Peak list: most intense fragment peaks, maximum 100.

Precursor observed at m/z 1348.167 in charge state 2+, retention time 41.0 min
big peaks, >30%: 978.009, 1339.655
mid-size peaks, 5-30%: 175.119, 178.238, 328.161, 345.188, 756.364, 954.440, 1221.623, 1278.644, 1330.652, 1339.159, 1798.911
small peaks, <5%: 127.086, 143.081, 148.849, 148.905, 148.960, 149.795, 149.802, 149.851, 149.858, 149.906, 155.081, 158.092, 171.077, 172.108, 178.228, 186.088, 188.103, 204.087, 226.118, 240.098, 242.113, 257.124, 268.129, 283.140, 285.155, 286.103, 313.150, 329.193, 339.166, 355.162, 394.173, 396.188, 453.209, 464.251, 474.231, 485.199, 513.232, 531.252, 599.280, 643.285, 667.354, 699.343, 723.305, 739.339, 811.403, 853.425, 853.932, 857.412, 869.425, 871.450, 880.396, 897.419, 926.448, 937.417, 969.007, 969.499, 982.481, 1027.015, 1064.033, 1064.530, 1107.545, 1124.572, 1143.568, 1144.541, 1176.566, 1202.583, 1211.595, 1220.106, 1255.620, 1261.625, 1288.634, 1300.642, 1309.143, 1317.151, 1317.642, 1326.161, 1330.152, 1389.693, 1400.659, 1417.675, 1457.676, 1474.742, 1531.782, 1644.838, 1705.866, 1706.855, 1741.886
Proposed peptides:
1. QGAPGASGDRGPP(ox)GPVGPPGLTGPAGEP(ox)GR	favoured, 75%
Fragment assignments:
  1339.655 prec-NH3++
  978.009 y(21)++
  1339.159 prec-H2O++
  345.188 y(3)
  328.161 y(3)-NH3
  1278.644 y(14)
  1221.623 y(13)
  756.364 y(8)
  175.119 y(1)
  1798.911 y(20)
  954.440 b(11)
  1741.886 y(19)
  969.499 y(21)-NH3++
  857.412 y(9)
  897.419 b(10)
  1220.106 y(27)++
  871.450 y(19)++
  171.077 internal P(ox)G
  699.343 y(7)
  1389.693 a(16)
  1261.625 y(14)-NH3
  1211.595 y(27)-NH3++
  226.118 internal GAP
  531.252 y(5)
  1644.838 y(18)
  739.339 y(8)-NH3
  155.081 internal PG
  969.007 y(21)-H2O++
  926.448 a(11)
  869.425 a(10)
  723.305 b(9)-H2O
  880.396 b(10)-NH3
  1457.676 b(17)-NH3
  1124.572 y(12)
  1255.620 y(28)++
  464.251 internal PP(ox)GPV
  268.129 internal GPP(ox)
  257.124 b(3)
  1417.675 b(16)
  1531.782 y(17)
  283.140 internal GAPG
  240.098 b(3)-NH3
  474.231 y(4)
  127.086 internal PG-CO
  485.199 internal PGASGD
  1027.015 y(22)-NH3++
  937.417 b(11)-NH3
  355.162 internal PAGE
  158.092 a(2)
  1400.659 b(16)-NH3
  1107.545 y(24)++
  313.150 internal PGAS
  143.081 internal P(ox)G-CO
  186.088 b(2)
  1064.033 y(23)++
  394.173 b(5)-NH3

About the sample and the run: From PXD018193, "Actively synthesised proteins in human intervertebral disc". Source organism: Homo sapiens. Proteolytic enzyme: trypsin. Instrument and fragmentation method: Orbitrap Fusion Lumos, HCD.